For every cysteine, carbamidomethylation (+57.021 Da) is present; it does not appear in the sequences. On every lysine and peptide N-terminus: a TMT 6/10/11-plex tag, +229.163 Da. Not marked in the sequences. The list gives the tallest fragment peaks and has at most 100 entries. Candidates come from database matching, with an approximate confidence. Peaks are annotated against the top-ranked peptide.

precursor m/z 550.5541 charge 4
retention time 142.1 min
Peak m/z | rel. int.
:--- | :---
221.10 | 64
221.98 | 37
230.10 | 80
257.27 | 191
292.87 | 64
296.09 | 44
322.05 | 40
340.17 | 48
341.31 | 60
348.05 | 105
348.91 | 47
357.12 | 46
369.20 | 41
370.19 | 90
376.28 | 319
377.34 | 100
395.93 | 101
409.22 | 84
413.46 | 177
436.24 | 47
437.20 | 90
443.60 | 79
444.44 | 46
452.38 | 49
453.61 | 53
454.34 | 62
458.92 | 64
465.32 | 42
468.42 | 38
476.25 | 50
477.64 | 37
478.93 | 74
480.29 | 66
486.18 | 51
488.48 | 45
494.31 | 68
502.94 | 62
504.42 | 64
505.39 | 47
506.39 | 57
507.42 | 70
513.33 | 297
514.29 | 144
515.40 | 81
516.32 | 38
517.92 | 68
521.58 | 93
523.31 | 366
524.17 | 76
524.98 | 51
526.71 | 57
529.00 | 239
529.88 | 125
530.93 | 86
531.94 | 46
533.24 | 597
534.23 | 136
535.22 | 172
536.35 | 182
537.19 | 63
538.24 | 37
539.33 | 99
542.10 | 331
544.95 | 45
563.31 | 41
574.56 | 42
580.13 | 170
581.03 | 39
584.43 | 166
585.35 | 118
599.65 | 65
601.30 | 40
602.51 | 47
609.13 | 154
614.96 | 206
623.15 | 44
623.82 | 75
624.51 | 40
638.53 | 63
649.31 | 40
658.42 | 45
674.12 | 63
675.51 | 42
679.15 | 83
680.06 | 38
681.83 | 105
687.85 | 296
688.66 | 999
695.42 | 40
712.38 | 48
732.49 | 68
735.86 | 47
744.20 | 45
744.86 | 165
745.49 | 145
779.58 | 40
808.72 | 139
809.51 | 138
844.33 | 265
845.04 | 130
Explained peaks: 376.28 -> y1 +K, 513.33 -> y2 +H, 584.43 -> y3 +A, 712.38 -> y4 +Q, 413.46 -> y5^2 +L, 521.58 -> y7^2 +SE, 580.13 -> b8^2, 687.85 -> b10^2 +SE, 744.86 -> b11^2 +L, 808.72 -> b12^2 +Q, 844.33 -> b13^2 +A, 377.34 -> y1 13C
Likeliest peptide: RQELEAMASELQAHK (prob. 99%)
Modifications: only the fixed ones
Molecular formula: C88[13C]8H161N25[15N]2O29S
Monoisotopic mass: 2198.1883 Da
Explained intensity: 21%
Source protein: Periplakin (Ppl, Q9R269)
Protein positions: 650-664
Residues the ladder does not order: R1-A8, S9-E10

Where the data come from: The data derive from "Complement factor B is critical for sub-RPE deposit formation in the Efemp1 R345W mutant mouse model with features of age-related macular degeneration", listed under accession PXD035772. This one is from Mus musculus. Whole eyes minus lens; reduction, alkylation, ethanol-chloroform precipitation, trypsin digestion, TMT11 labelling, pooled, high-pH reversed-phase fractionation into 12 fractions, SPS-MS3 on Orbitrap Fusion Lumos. Proteolysis was carried out with trypsin. MS2 spectra: CID, acquired on Orbitrap Fusion Lumos. Fragment m/z values are accurate only to about 0.5.